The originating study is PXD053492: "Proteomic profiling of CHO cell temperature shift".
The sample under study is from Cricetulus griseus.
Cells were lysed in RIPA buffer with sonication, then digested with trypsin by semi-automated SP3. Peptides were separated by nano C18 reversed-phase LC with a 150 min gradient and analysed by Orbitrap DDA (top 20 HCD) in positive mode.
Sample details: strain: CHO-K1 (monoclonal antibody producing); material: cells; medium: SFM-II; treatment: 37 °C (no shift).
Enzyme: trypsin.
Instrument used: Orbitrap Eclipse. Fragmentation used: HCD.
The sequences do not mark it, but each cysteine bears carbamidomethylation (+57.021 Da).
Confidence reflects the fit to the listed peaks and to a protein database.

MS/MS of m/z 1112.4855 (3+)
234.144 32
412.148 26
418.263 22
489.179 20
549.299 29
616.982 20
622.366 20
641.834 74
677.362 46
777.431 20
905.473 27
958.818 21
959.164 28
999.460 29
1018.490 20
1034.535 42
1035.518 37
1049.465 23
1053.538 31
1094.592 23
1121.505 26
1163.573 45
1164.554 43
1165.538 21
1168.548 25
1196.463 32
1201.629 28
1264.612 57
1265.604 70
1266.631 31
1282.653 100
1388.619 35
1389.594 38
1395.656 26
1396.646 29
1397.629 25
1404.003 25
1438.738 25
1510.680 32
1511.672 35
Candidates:
1. GSSTDISEDWEKDFDLDMTEEEVQMALSK, probable
PTMs: none; Formula: C140H215N33O57S2; Cleavages seen: 10 of 28; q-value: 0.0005; Protein match: BSD domain containing 1 (Bsdc1, G3H940); Measured neutral mass: 3334.435 Da; Residues the ladder does not order: G1-L16, E22-V23, A26-L27, S28-K29
Explained peaks:
234.14 y2 +SK
418.26 y4 +AL
549.30 y5 +M
677.36 y6 +Q
905.47 y8 +EV
1034.54 y9 +E
1163.57 y10 +E
1264.61 y11 +T
1395.66 y12 +M
1510.68 y13 +D
1511.67 y13 isotope